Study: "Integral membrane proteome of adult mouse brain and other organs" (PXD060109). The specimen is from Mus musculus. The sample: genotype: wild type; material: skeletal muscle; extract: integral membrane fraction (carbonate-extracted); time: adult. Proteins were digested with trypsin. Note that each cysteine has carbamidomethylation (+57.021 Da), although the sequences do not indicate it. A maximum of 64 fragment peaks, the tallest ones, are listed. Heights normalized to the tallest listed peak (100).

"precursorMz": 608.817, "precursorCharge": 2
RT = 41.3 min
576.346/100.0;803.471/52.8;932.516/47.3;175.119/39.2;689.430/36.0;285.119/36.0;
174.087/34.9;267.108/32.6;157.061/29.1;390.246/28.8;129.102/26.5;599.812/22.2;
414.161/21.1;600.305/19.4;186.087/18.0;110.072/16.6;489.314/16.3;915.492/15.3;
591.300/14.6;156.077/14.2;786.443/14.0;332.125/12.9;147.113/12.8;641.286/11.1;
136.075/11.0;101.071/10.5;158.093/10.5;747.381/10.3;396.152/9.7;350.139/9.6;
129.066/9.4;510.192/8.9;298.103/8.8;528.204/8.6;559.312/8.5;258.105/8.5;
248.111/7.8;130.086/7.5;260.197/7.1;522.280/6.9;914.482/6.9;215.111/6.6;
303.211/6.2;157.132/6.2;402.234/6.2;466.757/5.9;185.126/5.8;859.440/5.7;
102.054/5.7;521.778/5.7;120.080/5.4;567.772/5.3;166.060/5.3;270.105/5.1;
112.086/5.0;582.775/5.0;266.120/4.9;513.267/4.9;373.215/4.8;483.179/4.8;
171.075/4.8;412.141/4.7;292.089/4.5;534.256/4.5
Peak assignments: 175.12 = y1 +R, 303.21 = y2 +K, 390.25 = y3 +S, 489.31 = y4 +V, 576.35 = y5 +S, 689.43 = y6 +I, 803.47 = y7 +N, 402.23 = y7^2, 932.52 = y8 +E, 466.76 = y8^2, 157.06 = b2 +(fo)-AG, 285.12 = b3 +Q, 414.16 = b4 +E, 528.20 = b5 +N, 641.29 = b6 +I, 158.09 = y1-17, 373.22 = y3-17, 786.44 = y7-17, 915.49 = y8-17, 521.78 = y9-18^2, 522.28 = y9-17^2, 267.11 = b3-18, 396.15 = b4-18, 510.19 = b5-18, 129.07 = a2, 599.81 = precursor-18^2, 600.31 = precursor-17^2, 186.09 = GQ internal, 101.07 = imm Q, 102.05 = imm E, 112.09 = imm R-17
Leading candidate: (fo)-AGQENISVSKR
Confidence in the match: 85%
Modifications: formylation on the N-terminus
Elemental formula: C49H85N17O19
Calculated mass: 1215.6208 Da
Share of listed intensity explained: 68%
Bond coverage: 9 of 10
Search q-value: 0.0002
From protein: Sodium/potassium-transporting ATPase subunit alpha-2 (Atp1a2, Q6PIE5)
Taxon: Mus musculus
Order taken from the database: A1-G2